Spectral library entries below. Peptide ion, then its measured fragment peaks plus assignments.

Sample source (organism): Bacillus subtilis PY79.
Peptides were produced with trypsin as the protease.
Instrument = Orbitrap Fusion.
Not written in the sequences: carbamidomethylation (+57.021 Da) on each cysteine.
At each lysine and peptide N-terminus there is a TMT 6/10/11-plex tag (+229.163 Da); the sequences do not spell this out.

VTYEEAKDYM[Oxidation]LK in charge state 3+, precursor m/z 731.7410
110.072 4
159.133 1
176.160 4
188.160 4
230.171 33 intact tag
237.124 1
257.172 2
259.268 100
260.205 1
273.213 2
301.245 10 a_1
315.261 2
329.240 10 b_1
376.277 14 y_1
386.262 1
386.298 1
430.288 7 b_2
487.309 1
489.362 5 y_2
513.337 3
565.357 2 a_3
572.399 5 y_3-CH4SO
593.352 3 b_3
610.389 8
694.401 2 a_4
698.386 3
704.742 1
722.394 5 b_4
735.463 10 y_4-CH4SO
765.921 4
808.435 1
818.431 1
821.436 2
823.444 2 a_5
850.484 4
850.973 3
851.439 7 b_5
894.484 1 a_6
901.496 3
922.477 4 b_6
939.501 2
965.487 1
986.048 6
1043.525 1
1050.617 2
1066.527 2
1121.637 2
1122.619 2
1165.607 1
1201.597 1
1207.748 2 y_6-CH4SO
1236.634 3
1237.634 8
1250.703 2
1251.738 3
1278.776 4
1280.739 2
1322.776 3
1366.767 3 a_8
1371.701 1
1372.701 5
1394.764 20 b_8
1399.696 1
1407.831 4 y_8-CH4SO
1483.734 1
1529.830 18 a_9
1536.874 2 y_9-CH4SO
1537.707 2
1542.805 2
1557.826 5 b_9
1596.811 1
1640.861 5 b_10-CH4SO
1643.854 4
1666.770 1
1742.922 2
1753.947 1 b_11-CH4SO
1754.950 2 b_11-CH4SO 13C
1758.900 1
1771.957 2
1800.982 9 y_11-CH4SO
1812.960 2
1814.953 7
1900.046 6
1901.018 5
1927.059 2
1942.067 1
1954.069 9
1972.089 64
2018.071 2
2021.062 3
2036.085 4
2059.138 7
2129.217 69
2178.192 3
2193.216 5 precursor
How sure: secure, 99%

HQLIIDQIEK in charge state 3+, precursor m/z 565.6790
101.071 5 Q immonium
102.055 1 E immonium
110.072 7 H immonium
120.081 3
133.061 4
136.076 14
175.119 2
176.160 6
188.160 2
196.145 1
197.129 4
199.181 3 internal LI-CO
201.124 3 internal ID-CO
227.176 1 internal LI
229.119 3 internal ID
230.171 34 intact tag
244.094 6 internal DQ
245.182 1
248.181 15
259.266 87
285.677 2
294.682 1
304.208 3
305.192 3
312.156 1
313.245 1
321.214 1
331.219 3
339.235 2 a_1
357.178 2 internal IDQ
361.734 2
365.219 1 y_4-NH3 2+
367.230 24 b_1
376.277 51 y_1
382.210 4
384.256 7
386.262 2
402.256 2
418.276 3
427.303 2
433.298 2
447.314 1
453.247 3
457.299 1
467.294 7 a_2
473.330 1
487.309 18 y_2-H2O
489.361 14
495.289 92 b_2
505.320 63 y_2
515.303 1
538.329 3
544.331 2 y_7 2+
560.362 2
563.352 3
570.347 6
580.379 34 a_3
588.357 15
604.388 16
608.374 100 b_3
618.404 28 y_3
631.364 5
640.363 2
643.401 1
658.374 7
659.431 3
669.348 2
669.416 3
677.929 2
679.406 2
687.426 19
693.463 16 a_4
703.457 2
721.458 45 b_4
728.450 5 y_4-H2O
729.439 16 y_4-NH3
746.463 9 y_4
749.535 2
757.443 7
760.480 3
782.464 2
805.511 6
822.494 2
826.444 1
829.499 1
834.542 6 b_5
844.472 2 y_5-NH3
847.511 4
850.489 5
861.490 16 y_5
870.528 2
937.521 3
949.569 20 b_6
966.590 2
968.458 2
974.575 7 y_6
976.535 3
994.544 5
1077.627 4 b_7
1208.636 2
How sure: secure, 99%

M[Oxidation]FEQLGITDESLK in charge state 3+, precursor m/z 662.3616
110.072 1
120.081 1 F immonium
143.118 1
176.160 4
178.230 2
188.160 2
217.083 2
230.171 41 intact tag
248.182 12
259.266 100
313.245 3
327.163 1
330.271 3
376.277 27 y_1
377.207 1 b_1
389.216 1
405.360 1
433.206 2
473.294 3
487.220 1
489.362 5 y_2
490.320 8
504.243 5
505.240 2
524.276 3 b_2
529.331 1
530.315 2
547.342 91
576.394 7 y_3
588.835 1
589.319 2 b_3-CH4SO
589.356 1
616.364 3
617.348 12
618.379 2
627.332 1
644.359 10
645.343 37
653.319 4 b_3
687.426 2 y_4-H2O
689.386 1
705.437 4 y_4
717.379 5 b_4-CH4SO
781.378 10 b_4
802.468 1
820.464 4 y_5
830.464 3 b_5-CH4SO
887.485 9 b_6-CH4SO
894.461 3 b_5
921.511 4 y_6
951.483 10 b_6
972.578 1
How sure: secure, 99%

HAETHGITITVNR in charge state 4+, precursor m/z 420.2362
101.072 2
102.055 2 E immonium
110.071 66 H immonium
112.087 2 R-NH3 immonium
115.087 2
116.071 2
120.081 5
136.076 5
155.118 2
156.077 18
157.073 4
157.109 1 y_1-H2O
166.061 2
167.093 4 internal HG-CO
170.121 7
173.129 16 internal TV-CO
175.119 21 y_1
176.160 4
178.235 2
184.118 5 b_1 2+
187.144 10 internal IT-CO
188.160 3
195.077 2
195.088 7 internal HG
197.129 2 internal IT-H2O
201.124 4 internal TV
211.119 6 internal TH-CO
215.139 3 internal IT
230.171 28 intact tag
235.119 14
238.083 4
239.114 4 internal TH
248.181 29
253.130 10
255.109 8
259.268 54
262.185 3
272.136 22 y_2-NH3
285.228 6
288.151 2 b_6 3+
289.163 21 y_2
296.136 3 internal THG
303.223 3
315.177 5
326.709 2
339.236 4 a_1
346.230 4
361.243 5
367.230 19 b_1
374.225 27
376.277 15
388.232 26 y_3
391.136 2
391.210 3
423.199 3
438.267 12 b_2
445.254 5
459.315 6
471.269 3 y_4-H2O
472.253 5 y_4-NH3
482.818 3
487.309 29
489.280 61 y_4
499.262 2
513.337 2
538.790 1 b_8 2+
539.315 5 a_3
558.383 3
567.311 47 b_3
584.340 4
586.378 5
587.298 2
587.381 10
602.364 10 y_5
624.333 8
640.364 9 a_4
650.348 34 b_4-H2O
668.359 55 b_4
669.437 6
685.401 2 y_6-H2O
703.412 10 y_6
715.386 5
733.396 11
741.401 11
759.412 21
761.390 7
777.422 89 a_5
787.406 14 b_5-H2O
805.419 59 b_5
818.412 23
829.557 7
834.443 12 a_6
844.428 23 b_6-H2O
862.443 100 b_6
947.527 34 a_7
975.527 4 b_7
992.621 7
1058.561 28 b_8-H2O
1093.667 6
1121.664 19
How sure: secure, 99%

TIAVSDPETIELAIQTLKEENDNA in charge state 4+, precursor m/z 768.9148
101.071 2 Q immonium
102.055 2 E immonium
120.081 8
136.076 11
157.133 3 internal IA-CO
159.092 3
176.160 3
178.232 2
185.092 3 internal DP-CO
185.129 3 internal IA
187.072 2 y_2-NH3
187.144 6 internal TI-CO
197.129 3 internal TI-H2O
199.108 5 internal PE-CO
212.103 4
213.087 4 internal DP
215.139 6 internal TI
227.103 13 internal PE
230.078 4 internal ND
230.171 21 intact tag
242.150 3 internal IQ
243.134 7 internal IE
248.181 3
259.267 36
263.103 3
310.140 18 internal PET-H2O
313.244 2
314.172 4 internal ELA
326.172 3 internal ETI-H2O
328.151 8 internal PET
331.219 8 b_1
344.182 3 internal ETI
376.277 10
386.261 3
416.308 2 a_2
433.298 11
444.303 15 b_2
471.314 2
471.351 2 internal LK
487.309 4 internal KE
489.361 2
515.341 43 b_3
532.367 5
548.326 4
552.268 4
559.330 3
570.280 4 internal PETIE
572.399 4 internal TLK
586.415 2 a_4
614.410 28 b_4
616.353 3 internal KEE
657.379 3
661.410 2
676.385 3
683.432 6 b_5-H2O
700.457 3 internal QTLK
701.444 16 b_5
713.417 2
714.415 5
736.391 2
744.483 3
754.399 3
798.459 7 b_6-H2O
815.466 2
816.469 100 b_6
830.492 4
832.427 4
843.461 7
845.424 5
882.416 4
913.523 7 b_7
923.487 2
940.512 7
958.522 3
960.454 5
990.526 2
995.491 3
1031.489 4 y_7-NH3
1039.570 3
1042.563 11 b_8
1048.514 11 y_7
1059.554 6
1073.546 2
1105.558 4
1125.604 21 b_9-H2O
1143.614 7 b_9
1145.595 2
1160.585 3
1161.600 5 y_8
1174.588 5
1187.614 3
1210.693 6
1224.584 2
1238.687 12 b_10-H2O
1262.646 7 y_9
1302.653 2
1367.653 4
1367.727 7 b_11-H2O
1373.686 4 y_10-NH3
1390.708 3 y_10
How sure: secure, 99%